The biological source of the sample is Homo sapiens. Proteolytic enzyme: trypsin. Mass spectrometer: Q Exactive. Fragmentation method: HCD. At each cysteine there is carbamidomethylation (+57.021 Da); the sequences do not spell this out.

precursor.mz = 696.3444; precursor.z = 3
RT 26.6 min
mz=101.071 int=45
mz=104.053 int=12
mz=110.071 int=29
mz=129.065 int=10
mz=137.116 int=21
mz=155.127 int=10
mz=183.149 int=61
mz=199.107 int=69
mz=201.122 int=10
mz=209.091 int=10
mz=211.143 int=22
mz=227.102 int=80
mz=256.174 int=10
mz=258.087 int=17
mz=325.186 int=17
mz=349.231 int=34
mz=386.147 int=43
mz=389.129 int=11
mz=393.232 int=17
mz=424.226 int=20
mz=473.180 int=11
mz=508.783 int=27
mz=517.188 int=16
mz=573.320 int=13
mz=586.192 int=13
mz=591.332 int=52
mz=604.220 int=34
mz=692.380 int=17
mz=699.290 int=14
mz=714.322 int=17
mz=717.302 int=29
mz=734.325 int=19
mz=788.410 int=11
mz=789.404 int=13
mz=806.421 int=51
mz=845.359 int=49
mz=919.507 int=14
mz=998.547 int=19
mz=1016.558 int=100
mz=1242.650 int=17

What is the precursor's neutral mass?
It comes to 2086.011 Da, via (m/z − 1.00728) × 3.

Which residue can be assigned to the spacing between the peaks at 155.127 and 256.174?
The gap equals 101.047 and corresponds to threonine (T), which has a residue mass of 101.048.

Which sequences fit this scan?
MPCQSLQPEPINTPTHTK[Label:13C(6)15N(2)]
ID confidence: secure, 98%

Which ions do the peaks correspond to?
| m/z | ion |
|---|---|
| 101.071 | immonium Q |
| 104.053 | immonium M |
| 110.071 | immonium H |
| 137.116 | y1-18 |
| 155.127 | y1 |
| 183.149 | int. PI-28 |
| 199.107 | int. TP |
| 201.122 | int. SL |
| 209.091 | int. PE-18 |
| 211.143 | int. PI |
| 227.102 | int. PE |
| 256.174 | y2 |
| 258.087 | int. PC |
| 325.186 | int. PIN |
| 386.147 | int. PCQ |
| 389.129 | b3 |
| 393.232 | y3 |
| 473.180 | int. PCQS |
| 508.783 | y9(2+) |
| 517.188 | b4 |
| 573.320 | y5-18 |
| 591.332 | y5 |
| 604.220 | b5 |
| 692.380 | y6 |
| 699.290 | b6-18 |
| 714.322 | int. PCQSLQ |
| 717.302 | b6 |
| 788.410 | y7-18 |
| 806.421 | y7 |
| 845.359 | b7 |
| 919.507 | y8 |
| 998.547 | y9-18 |
| 1016.558 | y9 |
| 1242.650 | y11 |

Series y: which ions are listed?
y1, y2, y3, y5, y6, y7, y8, y9 and y11.